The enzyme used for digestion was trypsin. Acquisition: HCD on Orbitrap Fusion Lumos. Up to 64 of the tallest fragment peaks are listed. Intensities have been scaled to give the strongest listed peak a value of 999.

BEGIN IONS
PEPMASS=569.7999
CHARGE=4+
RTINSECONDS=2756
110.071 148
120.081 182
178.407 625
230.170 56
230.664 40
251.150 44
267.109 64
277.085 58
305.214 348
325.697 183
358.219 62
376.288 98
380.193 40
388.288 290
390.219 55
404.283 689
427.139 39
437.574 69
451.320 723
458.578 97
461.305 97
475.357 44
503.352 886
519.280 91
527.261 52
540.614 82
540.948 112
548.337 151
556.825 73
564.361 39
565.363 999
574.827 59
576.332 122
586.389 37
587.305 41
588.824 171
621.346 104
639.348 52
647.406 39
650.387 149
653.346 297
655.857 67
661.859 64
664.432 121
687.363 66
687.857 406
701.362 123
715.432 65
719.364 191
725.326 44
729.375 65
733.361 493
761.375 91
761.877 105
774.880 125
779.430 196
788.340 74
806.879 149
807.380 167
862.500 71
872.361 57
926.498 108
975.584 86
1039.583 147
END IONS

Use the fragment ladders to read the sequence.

The neutral mass of the precursor (m/z 569.7999, 4+) is 2275.170 Da.

Start at 19.018 (water plus a proton) and follow the y series from the C-terminus:
y1 451.320: +432.302 = K(+304.21)
y2 565.363: +114.043 = N
y3 664.432: +99.069 = V
From the last y ion up to MH+: 1611.75 = an unread stretch

In the b series, reading runs from the N-terminus and begins at a proton (1.007):
b1 404.283: +403.276 = V with the terminal +304.21
b2 503.352: +99.069 = V
b3 650.387: +147.035 = M(+15.99)
b4 779.430: +129.043 = E
b5 926.498: +147.068 = F
b6 1039.583: +113.085 = L/I

Joining the ladders at b 1039.583 and y 664.432: 573.17 = an unread stretch

That gives [TMTpro]-VVM[Oxidation]EFL(573.17 Da)VNK[TMTpro]; these steps do not settle the rest. Each L may be isoleucine.

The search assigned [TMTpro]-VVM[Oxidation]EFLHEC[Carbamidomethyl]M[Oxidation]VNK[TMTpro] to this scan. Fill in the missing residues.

The gap of 573.17 is HEC[Carbamidomethyl]M[Oxidation], calculated 573.168.
The whole peptide comes to 2275.166 Da, against 2275.170 measured.

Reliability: 99%
Annotated peaks: 565.363 y2, 503.352 b2, 451.320 y1, 404.283 b1, 733.361 b9++, 305.214 intact tag, 653.346 b8++, 779.430 b4, 120.081 immonium F, 588.824 b7++, 807.380 b10++ 13C, 548.337 y2-NH3, 650.387 b3, 806.879 b10++, 110.071 immonium H, 1039.583 b6, 664.432 y3, 926.498 b5, 376.288 a1, 975.584 b6-CH4SO, 862.500 b5-CH4SO, 715.432 b4-CH4SO, 267.109 int HE, 277.085 int M[Oxidation]E, 527.261 int EFLH, 475.357 a2, 251.150 int LH, 380.193 int LHE, 647.406 y3-NH3, 427.139 int HEC[Carbamidomethyl], 586.389 b3-CH4SO